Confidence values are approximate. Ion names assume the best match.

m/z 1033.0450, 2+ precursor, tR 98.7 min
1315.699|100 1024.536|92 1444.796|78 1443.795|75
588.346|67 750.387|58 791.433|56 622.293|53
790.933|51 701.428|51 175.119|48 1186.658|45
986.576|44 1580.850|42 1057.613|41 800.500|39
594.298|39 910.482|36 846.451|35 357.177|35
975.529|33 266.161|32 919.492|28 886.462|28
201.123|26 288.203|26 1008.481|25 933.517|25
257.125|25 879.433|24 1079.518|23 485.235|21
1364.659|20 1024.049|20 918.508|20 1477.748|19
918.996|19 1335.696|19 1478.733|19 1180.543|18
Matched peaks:
y1	175.119
a2	201.123
QQ internal	257.125
HK internal	266.161
b3	357.177
b4	485.235
y6	588.346
a5	594.298
b5	622.293
y7	701.428
b6	750.387
y14^2	790.933
y14^2 iso1	791.433
y8	800.500
y15-17^2	846.451
b7	879.433
b16^2	910.482
y16^2	918.996
y16^2 iso1	919.492
y17^2	975.529
y9	986.576
b8	1008.481
precursor-18^2	1024.049
precursor-17^2	1024.536
y10	1057.613
b9	1079.518
y11	1186.658
y12	1315.699
b11	1364.659
y13	1443.795
y13 iso1	1444.796
b12	1477.748
y14	1580.850
Hits:
#1 DIQQHKEEAWVIGSVVAR	confident, 99%
PTMs: none
Theoretical neutral mass: 2064.0752 Da
Error: +0.1 ppm
Matched intensity: 90%
Backbone bonds with an ion: 14 of 17
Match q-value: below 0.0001
Protein: Trifunctional purine biosynthetic protein adenosine-3 (GART, P22102)
Location: 752-769
Protein's organism: Homo sapiens
Precursor neutral mass: 2064.075 Da
Stretches of unproven order: G13-V16

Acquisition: Species in the dataset: Homo sapiens and Mus musculus. Enzyme used for proteolysis: trypsin. Instrument | Q Exactive.